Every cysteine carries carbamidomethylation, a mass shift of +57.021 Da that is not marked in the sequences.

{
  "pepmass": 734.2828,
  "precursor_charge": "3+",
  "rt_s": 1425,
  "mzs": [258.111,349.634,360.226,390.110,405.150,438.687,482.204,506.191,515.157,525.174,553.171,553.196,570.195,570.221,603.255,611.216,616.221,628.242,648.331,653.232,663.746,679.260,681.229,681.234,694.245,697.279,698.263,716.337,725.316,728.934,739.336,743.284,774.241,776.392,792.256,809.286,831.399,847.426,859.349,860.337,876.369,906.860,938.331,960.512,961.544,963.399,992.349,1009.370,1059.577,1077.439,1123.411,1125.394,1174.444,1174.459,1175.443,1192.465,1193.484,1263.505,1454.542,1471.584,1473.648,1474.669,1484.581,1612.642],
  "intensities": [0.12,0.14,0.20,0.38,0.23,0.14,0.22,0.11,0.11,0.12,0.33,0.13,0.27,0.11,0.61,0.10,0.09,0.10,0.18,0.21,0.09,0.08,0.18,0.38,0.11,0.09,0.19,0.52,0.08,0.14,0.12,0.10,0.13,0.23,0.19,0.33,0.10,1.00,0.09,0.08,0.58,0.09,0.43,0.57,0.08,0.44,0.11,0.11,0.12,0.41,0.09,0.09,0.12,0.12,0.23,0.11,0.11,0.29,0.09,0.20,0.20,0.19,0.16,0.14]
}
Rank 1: NCDYQQEADNSCIY[Phospho]VNK, probability 99%
Theoretical neutral mass: 2199.8238 Da | Explained intensity: 50% | Backbone bonds with an ion: 12 of 16 | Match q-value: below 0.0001 | Source protein: DNA-directed RNA polymerase II subunit RPB9 (POLR2I, P36954) | Protein's organism: Homo sapiens
Peak labels: 360.226 y(3) | 603.255 y(4) | 716.337 y(5) | 876.369 y(6) | 438.687 y(6)++ | 963.399 y(7) | 482.204 y(7)++ | 1077.439 y(8) | 1192.465 y(9) | 1263.505 y(10) | 390.110 b(3) | 553.171 b(4) | 681.229 b(5) | 809.286 b(6) | 938.331 b(7) | 1009.370 b(8) | 859.349 y(6)-NH3 | 1174.459 y(9)-H2O | 1175.443 y(9)-NH3 | 792.256 b(6)-NH3 | 992.349 b(8)-NH3 | 525.174 a(4) | 653.232 a(5) | 258.111 int(QE) | 616.221 int(CIY[Phospho]V)

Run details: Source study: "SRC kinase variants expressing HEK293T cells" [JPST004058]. Sampled organism(s): Homo sapiens. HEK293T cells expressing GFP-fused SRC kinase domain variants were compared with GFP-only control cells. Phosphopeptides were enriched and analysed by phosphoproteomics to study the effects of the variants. Experimental condition: strain: HEK293T; material: cell lysate; extract: TiO2 phosphopeptide enrichment. Proteins were digested with trypsin.